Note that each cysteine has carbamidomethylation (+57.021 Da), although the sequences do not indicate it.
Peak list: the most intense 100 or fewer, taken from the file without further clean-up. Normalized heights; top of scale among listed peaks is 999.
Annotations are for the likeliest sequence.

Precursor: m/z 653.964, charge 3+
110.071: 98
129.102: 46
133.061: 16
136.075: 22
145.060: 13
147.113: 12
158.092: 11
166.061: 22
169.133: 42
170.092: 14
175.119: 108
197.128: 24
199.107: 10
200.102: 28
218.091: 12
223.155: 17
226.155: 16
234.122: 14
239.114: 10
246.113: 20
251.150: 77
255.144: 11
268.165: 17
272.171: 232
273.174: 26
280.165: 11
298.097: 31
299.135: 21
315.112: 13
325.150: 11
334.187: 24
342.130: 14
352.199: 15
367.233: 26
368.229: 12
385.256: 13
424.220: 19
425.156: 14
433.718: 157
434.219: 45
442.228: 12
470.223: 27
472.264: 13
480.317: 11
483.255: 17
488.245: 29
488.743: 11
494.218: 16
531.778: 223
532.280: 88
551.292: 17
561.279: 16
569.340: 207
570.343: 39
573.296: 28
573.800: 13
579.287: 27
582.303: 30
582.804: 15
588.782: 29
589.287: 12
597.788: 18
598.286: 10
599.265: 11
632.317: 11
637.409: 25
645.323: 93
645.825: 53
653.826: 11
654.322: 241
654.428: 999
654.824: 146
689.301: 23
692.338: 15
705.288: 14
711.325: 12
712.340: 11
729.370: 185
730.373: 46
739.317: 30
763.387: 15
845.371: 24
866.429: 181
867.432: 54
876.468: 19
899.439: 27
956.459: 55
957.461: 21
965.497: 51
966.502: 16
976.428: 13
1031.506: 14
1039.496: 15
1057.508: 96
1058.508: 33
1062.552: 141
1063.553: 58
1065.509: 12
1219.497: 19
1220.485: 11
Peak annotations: 175.119: y1 +R, 272.171: y2 +P, 976.428: y8, 226.155: b2 +KP, 470.223: b4 +ED, 158.092: y1-NH3, 255.144: y2-NH3, 442.228: a4, 136.075: Imm-Y, 273.174: y2 13C
Call: KPEDPKECPEEAYDPR (0.90)
Mods: only the fixed ones; Elemental formula: C83H126N22O31S; Monoisotopic mass: 1958.8680 Da; Intensity explained: 9%; Backbone bonds with an ion: 5 of 15; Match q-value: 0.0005; From protein: PSME3-interacting protein (Psme3ip1, Q91WE2); Location: 37-52; Observed mass: 1958.870 Da; Stretches of unproven order: K1-P2, E3-D4, P5-C8, P9-D14

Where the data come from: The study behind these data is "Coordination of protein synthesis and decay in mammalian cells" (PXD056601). Organism of origin: Mus musculus. Digestion protease: trypsin. How were the spectra acquired? On Orbitrap Exploris 480, using HCD.